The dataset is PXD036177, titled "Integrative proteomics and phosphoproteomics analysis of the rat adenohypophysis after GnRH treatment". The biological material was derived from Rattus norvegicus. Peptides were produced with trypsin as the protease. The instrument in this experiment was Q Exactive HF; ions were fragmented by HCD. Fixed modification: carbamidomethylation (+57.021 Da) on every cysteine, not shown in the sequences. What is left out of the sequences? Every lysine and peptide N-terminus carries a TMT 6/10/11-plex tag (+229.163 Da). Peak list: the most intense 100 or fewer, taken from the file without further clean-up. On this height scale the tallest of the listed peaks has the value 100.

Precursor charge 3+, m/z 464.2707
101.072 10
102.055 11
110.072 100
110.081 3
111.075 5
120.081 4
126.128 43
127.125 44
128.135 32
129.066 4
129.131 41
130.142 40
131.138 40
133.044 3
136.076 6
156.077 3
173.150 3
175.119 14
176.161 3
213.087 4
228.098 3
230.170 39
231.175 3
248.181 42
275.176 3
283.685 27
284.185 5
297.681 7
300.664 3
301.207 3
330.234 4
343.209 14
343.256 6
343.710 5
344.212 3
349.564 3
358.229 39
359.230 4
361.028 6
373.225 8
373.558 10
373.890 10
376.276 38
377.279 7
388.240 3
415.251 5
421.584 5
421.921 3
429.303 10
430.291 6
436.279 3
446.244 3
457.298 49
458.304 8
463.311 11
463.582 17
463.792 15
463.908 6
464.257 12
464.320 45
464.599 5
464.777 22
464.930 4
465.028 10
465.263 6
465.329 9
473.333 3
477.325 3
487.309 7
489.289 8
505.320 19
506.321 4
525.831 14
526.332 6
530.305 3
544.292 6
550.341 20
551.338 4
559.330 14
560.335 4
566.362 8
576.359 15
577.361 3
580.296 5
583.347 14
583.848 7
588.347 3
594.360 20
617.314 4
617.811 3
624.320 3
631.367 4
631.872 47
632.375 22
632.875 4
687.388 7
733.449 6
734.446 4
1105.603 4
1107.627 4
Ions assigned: 376.276 y1 +K; 505.320 y2 +E; 576.359 y3 +A; 343.256 b1 +I; 430.291 b2 +S; 559.330 b3 +E; 687.388 b4 +Q; 487.309 y2-18; 101.072 immonium Q; 102.055 immonium E; 230.170 tag ion; 126.128 tag reporter; 127.125 tag reporter; 128.135 tag reporter; 129.131 tag reporter; 130.142 tag reporter; 131.138 tag reporter; 231.175 tag ion 13C; 377.279 y1 13C; 506.321 y2 13C; 560.335 b3 13C; 577.361 y3 13C
Rank 1: ISEQQAEK
Match probability: 0.90
Theoretical neutral mass: 1389.7869 Da
Explained intensity: 34%